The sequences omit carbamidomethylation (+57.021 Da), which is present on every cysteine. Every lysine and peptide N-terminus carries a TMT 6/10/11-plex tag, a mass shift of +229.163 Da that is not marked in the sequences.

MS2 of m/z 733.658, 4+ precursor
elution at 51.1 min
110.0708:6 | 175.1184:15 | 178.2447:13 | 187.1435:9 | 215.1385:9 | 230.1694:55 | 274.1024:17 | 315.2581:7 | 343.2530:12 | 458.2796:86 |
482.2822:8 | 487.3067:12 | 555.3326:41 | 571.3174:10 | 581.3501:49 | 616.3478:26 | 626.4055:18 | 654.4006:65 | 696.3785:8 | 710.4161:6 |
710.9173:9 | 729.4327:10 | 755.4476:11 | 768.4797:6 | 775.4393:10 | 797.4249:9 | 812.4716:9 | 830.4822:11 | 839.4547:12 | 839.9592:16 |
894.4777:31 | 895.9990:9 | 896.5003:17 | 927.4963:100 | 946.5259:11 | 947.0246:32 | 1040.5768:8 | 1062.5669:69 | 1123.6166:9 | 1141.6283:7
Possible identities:
#1 IDPVTGN(deam)ITLEEKPAPTDVGLHR - very strong, 98%
Modifications: deamidation on N7
Elemental formula: C124[13C]8H217N31[15N]2O41
Matched intensity: 91%
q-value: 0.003
Residues whose order the peaks leave open: P14-A15, G20-H22
Peak annotations:
110.0708:6 = immonium H | 175.1184:15 = y1 | 178.2447:13 = ? | 187.1435:9 = internal IT-CO | 215.1385:9 = internal IT | 230.1694:55 = whole tag | 274.1024:17 = internal TGN(deam) | 315.2581:7 = a1 | 343.2530:12 = b1 | 458.2796:86 = b2 |
482.2822:8 = y4 | 487.3067:12 = internal EK | 555.3326:41 = b3 | 571.3174:10 = ? | 581.3501:49 = y5 | 616.3478:26 = internal EEK | 626.4055:18 = a4 | 654.4006:65 = b4 | 696.3785:8 = y6 | 710.4161:6 = y11 2+ |
710.9173:9 = y11 2+ iso1 | 729.4327:10 = internal LEEK | 755.4476:11 = b5 | 768.4797:6 = ? | 775.4393:10 = ? | 797.4249:9 = y7 | 812.4716:9 = b6 | 830.4822:11 = ? | 839.4547:12 = y13 2+ | 839.9592:16 = y13 2+ iso1 |
894.4777:31 = y8 | 895.9990:9 = y14 2+ | 896.5003:17 = y14 2+ iso1 | 927.4963:100 = b7 | 946.5259:11 = y15 2+ | 947.0246:32 = ? | 1040.5768:8 = b8 | 1062.5669:69 = y10 | 1123.6166:9 = b9-H2O | 1141.6283:7 = b9

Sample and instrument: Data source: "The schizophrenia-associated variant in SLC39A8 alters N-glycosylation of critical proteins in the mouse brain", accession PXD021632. Sample conditions: organism: Mus musculus; material: cerebral cortex; time: adult; extract: N-glycopeptides (HILIC and multi-lectin enrichment, PNGase F deglycosylated); fraction: 8. Enzyme: trypsin. The peptide ions were fragmented by HCD; the mass spectrometer was Orbitrap Fusion Lumos.